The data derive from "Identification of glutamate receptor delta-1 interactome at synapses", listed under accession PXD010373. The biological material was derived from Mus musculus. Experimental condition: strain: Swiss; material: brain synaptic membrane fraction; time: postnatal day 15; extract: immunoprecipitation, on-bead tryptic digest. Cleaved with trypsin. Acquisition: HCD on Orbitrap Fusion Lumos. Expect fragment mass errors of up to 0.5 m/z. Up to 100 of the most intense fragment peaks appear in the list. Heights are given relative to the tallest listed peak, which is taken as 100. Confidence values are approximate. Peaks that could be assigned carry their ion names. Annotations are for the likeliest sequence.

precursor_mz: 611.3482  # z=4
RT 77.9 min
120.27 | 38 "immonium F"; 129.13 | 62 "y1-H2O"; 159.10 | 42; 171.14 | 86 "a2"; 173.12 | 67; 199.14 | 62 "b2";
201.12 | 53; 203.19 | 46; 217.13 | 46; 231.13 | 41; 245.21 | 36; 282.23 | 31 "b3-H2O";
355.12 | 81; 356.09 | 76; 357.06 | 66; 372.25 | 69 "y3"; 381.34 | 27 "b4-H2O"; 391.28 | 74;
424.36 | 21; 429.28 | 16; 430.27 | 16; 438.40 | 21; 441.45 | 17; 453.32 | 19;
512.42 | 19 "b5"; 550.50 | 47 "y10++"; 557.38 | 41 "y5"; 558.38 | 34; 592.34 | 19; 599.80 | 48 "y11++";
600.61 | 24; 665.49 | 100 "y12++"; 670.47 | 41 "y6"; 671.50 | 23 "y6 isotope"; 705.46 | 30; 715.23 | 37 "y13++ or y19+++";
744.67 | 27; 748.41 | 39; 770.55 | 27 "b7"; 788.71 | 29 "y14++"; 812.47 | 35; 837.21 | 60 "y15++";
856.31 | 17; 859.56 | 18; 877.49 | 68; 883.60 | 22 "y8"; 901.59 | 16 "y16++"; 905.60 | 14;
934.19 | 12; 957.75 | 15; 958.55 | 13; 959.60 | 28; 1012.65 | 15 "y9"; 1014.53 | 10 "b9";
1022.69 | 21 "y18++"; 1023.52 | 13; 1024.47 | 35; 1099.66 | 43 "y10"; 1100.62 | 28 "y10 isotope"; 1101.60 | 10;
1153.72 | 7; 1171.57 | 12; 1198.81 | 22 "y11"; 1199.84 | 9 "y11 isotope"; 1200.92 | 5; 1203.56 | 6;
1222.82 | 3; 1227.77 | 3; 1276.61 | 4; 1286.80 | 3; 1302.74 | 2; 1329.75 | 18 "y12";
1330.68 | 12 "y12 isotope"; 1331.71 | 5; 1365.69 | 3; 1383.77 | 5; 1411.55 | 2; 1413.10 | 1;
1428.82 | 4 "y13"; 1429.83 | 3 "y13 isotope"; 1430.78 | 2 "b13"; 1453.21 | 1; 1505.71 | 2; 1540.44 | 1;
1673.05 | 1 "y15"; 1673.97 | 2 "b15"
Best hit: VVTVLEEPFVMVSENVLGKPKK
Estimated probability: 99%
Could also be: none
PTMs: none
Formula: C112H188N26O32S
Calculated mass: 2441.3604 Da
Bonds covered: 16 of 21
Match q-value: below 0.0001
From protein: Glutamate receptor ionotropic, delta-2 (Grid2, Q61625)
Location: 445-466
Protein's organism: Mus musculus
Order taken from the database: T3-V4, G18-K19, P20-K22